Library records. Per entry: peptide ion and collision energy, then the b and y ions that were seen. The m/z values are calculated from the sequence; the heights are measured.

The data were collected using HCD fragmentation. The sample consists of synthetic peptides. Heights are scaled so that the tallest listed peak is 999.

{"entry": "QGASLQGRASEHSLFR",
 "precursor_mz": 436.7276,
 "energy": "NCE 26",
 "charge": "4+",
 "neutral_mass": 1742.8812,
 "mz": [175.119, 186.087, 322.187, 330.185, 387.204, 429.890, 435.271, 467.585, 496.595, 520.274, 522.303, 523.930, 539.281, 543.270, 580.302, 644.331, 659.362, 700.873, 744.389],
 "I": [50, 20, 80, 140, 200, 599, 170, 719, 999, 310, 500, 10, 210, 10, 190, 320, 50, 70, 100],
 "label": ["y1", "b2", "y2", "y5²⁺", "y10³⁺", "y11³⁺", "y3", "y12³⁺", "y13³⁺", "y14³⁺", "y4", "b15³⁺", "y15³⁺", "b11²⁺", "y10²⁺", "y11²⁺", "y5", "y12²⁺", "y13²⁺"]}

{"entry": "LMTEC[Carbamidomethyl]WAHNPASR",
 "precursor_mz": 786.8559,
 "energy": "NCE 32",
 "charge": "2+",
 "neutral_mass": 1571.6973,
 "mz": [175.119, 245.132, 262.151, 333.188, 346.180, 430.241, 469.733, 475.222, 544.284, 549.749, 614.270, 635.253, 656.284, 664.794, 681.343, 730.314, 752.380, 821.332, 938.459, 1029.428, 1098.490, 1143.471, 1227.532, 1311.561, 1328.580, 1459.620],
 "I": [200, 360, 120, 50, 130, 999, 30, 30, 639, 240, 150, 40, 60, 470, 889, 230, 899, 30, 470, 110, 519, 150, 280, 50, 360, 40],
 "label": ["y1", "b2", "y2", "y3", "b3", "y4", "y8²⁺", "b4", "y5", "y9²⁺", "y10²⁺", "b5", "b11²⁺", "y11²⁺", "y6", "y12²⁺", "y7", "b6", "y8", "b8", "y9", "b9", "y10", "b11", "y11", "y12"]}

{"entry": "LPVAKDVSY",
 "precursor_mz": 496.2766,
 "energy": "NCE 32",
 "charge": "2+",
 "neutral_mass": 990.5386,
 "mz": [182.081, 211.144, 269.113, 310.213, 381.250, 439.735, 611.304, 624.372, 682.341, 723.440, 781.409, 810.472, 878.462],
 "I": [270, 140, 190, 30, 20, 999, 80, 30, 440, 40, 280, 30, 170],
 "label": ["y1", "b2", "y2", "b3", "b4", "y8²⁺", "y5", "b6", "y6", "b7", "y7", "b8", "y8"]}

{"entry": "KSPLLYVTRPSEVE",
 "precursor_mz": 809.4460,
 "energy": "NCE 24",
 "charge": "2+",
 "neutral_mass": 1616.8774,
 "mz": [148.060, 216.134, 247.129, 426.271, 539.355, 560.256, 578.348, 686.385, 701.882, 716.357, 735.919, 745.398, 801.487, 817.405, 902.535, 916.473, 1058.636, 1079.537, 1192.621, 1305.705, 1402.758, 1489.790],
 "I": [50, 270, 60, 80, 270, 400, 20, 170, 999, 180, 559, 280, 170, 410, 60, 450, 220, 829, 380, 70, 360, 100],
 "label": ["y1", "b2", "y2", "b4", "b5", "y5", "b10²⁺", "b12²⁺", "y12²⁺", "y6", "b13²⁺", "y13²⁺", "b7", "y7", "b8", "y8", "b9", "y9", "y10", "y11", "y12", "y13"]}

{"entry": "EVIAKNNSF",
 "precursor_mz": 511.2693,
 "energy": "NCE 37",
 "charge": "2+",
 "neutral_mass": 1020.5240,
 "mz": [166.086, 229.118, 253.118, 342.202, 367.161, 481.204, 609.299, 680.336, 793.420],
 "I": [999, 609, 350, 100, 50, 200, 629, 889, 340],
 "label": ["y1", "b2", "y2", "b3", "y3", "y4", "y5", "y6", "y7"]}

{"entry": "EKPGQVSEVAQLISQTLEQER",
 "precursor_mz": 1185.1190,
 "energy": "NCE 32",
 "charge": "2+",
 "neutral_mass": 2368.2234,
 "mz": [175.119, 258.145, 304.162, 355.198, 412.219, 432.220, 540.278, 561.263, 639.346, 674.347, 708.378, 726.378, 775.394, 855.421, 903.453, 954.489, 979.513, 990.485, 1025.526, 1056.550, 1103.569, 1120.598, 1153.585, 1216.653, 1266.669, 1344.712, 1379.753, 1415.749, 1466.785, 1514.817, 1594.844, 1643.860, 1695.891, 1730.892, 1808.975, 1829.960, 1938.018, 1958.019],
 "I": [200, 40, 80, 20, 20, 230, 90, 170, 120, 120, 30, 40, 230, 80, 130, 80, 10, 849, 60, 999, 529, 140, 70, 380, 70, 340, 80, 639, 10, 310, 10, 140, 10, 460, 20, 150, 20, 20],
 "label": ["y1", "b2", "y2", "b3", "b4", "y3", "b5", "y4", "b6", "y5", "y12²⁺", "b7", "y6", "b8", "y7", "b9", "y17²⁺", "y8", "b10", "y19²⁺", "y9", "y20²⁺", "b11", "y10", "b12", "y11", "b13", "y12", "b14", "y13", "b15", "y14", "b16", "y15", "b17", "y16", "b18", "y17"]}

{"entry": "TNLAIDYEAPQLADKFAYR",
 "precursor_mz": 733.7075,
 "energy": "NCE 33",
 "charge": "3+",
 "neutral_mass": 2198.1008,
 "mz": [175.119, 216.098, 329.182, 338.182, 400.219, 409.219, 492.269, 513.303, 556.288, 604.825, 640.343, 684.383, 704.865, 786.396, 799.410, 843.910, 870.447, 900.452, 935.970, 983.531, 992.512, 1111.589, 1208.642, 1279.679, 1408.722, 1571.785, 1686.812],
 "I": [60, 999, 490, 40, 200, 70, 20, 20, 110, 689, 310, 260, 60, 140, 130, 210, 240, 110, 90, 200, 40, 70, 929, 210, 90, 20, 30],
 "label": ["y1", "b2", "b3", "y2", "b4", "y3", "y8²⁺", "b5", "y4", "y10²⁺", "y11²⁺", "y5", "y12²⁺", "y13²⁺", "y6", "y14²⁺", "y7", "y15²⁺", "y16²⁺", "y8", "y17²⁺", "y9", "y10", "y11", "y12", "y13", "y14"]}

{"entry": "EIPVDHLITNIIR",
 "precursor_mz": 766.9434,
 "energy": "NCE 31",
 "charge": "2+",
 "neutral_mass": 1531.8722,
 "mz": [175.119, 243.134, 288.203, 490.306, 515.330, 547.819, 597.354, 616.378, 645.880, 691.341, 702.422, 729.462, 804.425, 842.546, 979.605, 1094.632, 1193.700, 1290.753],
 "I": [40, 40, 10, 80, 20, 100, 20, 100, 999, 10, 30, 170, 10, 140, 110, 100, 40, 120],
 "label": ["y1", "b2", "y2", "y8²⁺", "y4", "y9²⁺", "y10²⁺", "y5", "y11²⁺", "b6", "y12²⁺", "y6", "b7", "y7", "y8", "y9", "y10", "y11"]}

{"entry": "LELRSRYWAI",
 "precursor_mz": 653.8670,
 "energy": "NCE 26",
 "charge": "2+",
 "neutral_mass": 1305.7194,
 "mz": [132.102, 203.139, 243.134, 378.230, 476.262, 512.319, 532.804, 552.801, 588.320, 597.325, 795.415],
 "I": [20, 40, 50, 20, 30, 30, 999, 30, 70, 579, 30],
 "label": ["y1", "y2", "b2", "b6²⁺", "y7²⁺", "b4", "y8²⁺", "b8²⁺", "b9²⁺", "y9²⁺", "y6"]}